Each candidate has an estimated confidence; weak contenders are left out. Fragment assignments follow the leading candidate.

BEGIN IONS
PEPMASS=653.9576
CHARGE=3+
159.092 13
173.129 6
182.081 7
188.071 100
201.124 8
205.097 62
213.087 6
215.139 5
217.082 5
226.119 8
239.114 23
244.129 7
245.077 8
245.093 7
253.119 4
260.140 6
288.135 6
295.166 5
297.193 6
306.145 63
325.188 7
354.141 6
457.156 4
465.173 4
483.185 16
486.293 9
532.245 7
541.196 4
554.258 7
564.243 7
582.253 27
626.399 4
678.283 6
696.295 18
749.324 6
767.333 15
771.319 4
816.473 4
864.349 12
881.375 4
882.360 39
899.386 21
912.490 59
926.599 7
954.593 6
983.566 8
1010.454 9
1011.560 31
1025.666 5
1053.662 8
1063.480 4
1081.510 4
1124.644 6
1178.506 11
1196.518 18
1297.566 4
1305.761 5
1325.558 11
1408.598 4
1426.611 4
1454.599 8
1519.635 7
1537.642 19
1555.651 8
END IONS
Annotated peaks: {"205.097": "y1", "306.145": "y2", "239.114": "b2", "354.141": "b3", "483.185": "b4", "582.253": "b5", "696.295": "b6", "767.333": "b7", "882.360": "b8", "1010.454": "b9", "1196.518": "b11", "1325.558": "b12", "1454.599": "b13", "1555.651": "b14", "288.135": "y2-H2O", "465.173": "b4-H2O", "564.243": "b5-H2O", "678.283": "b6-H2O", "749.324": "b7-H2O", "864.349": "b8-H2O", "1063.480": "b10-H2O", "532.245": "b10-H2O++", "1178.506": "b11-H2O", "1537.642": "b14-H2O", "554.258": "a5", "1297.566": "a12", "1426.611": "a13", "173.129": "internal TV-CO", "201.124": "internal TV", "217.082": "internal TD", "244.129": "internal DK", "245.077": "internal DE", "159.092": "imm W"}
Call: HTDEVNADKADEETVTW (very high, 99%)
PTMs: none; Chemical formula: C82H122N22O34; Monoisotopic mass: 1958.8494 Da; Source protein: Pre-mRNA processing factor 4 (PRP4)-like domain-containing protein (prp-4, Q93339); Species: Caenorhabditis elegans; Order not fixed by the main ion series: H1-T2, A10-D11

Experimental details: Source organism: Caenorhabditis elegans. Sample conditions: strain: syp-4::ha(ie29); gfp::cosa-1(meIs8); genotype: HA-tagged SYP-4, GFP-tagged COSA-1; material: meiotic nuclei from germline; time: young adult (48 hours after L1); medium: peptone-enriched nematode growth medium with E. coli OP50; treatment: bait: anti-HA antibody (SYP-4::HA); extract: anti-HA immunoprecipitation, in-gel digestion. Digestion: chymotrypsin.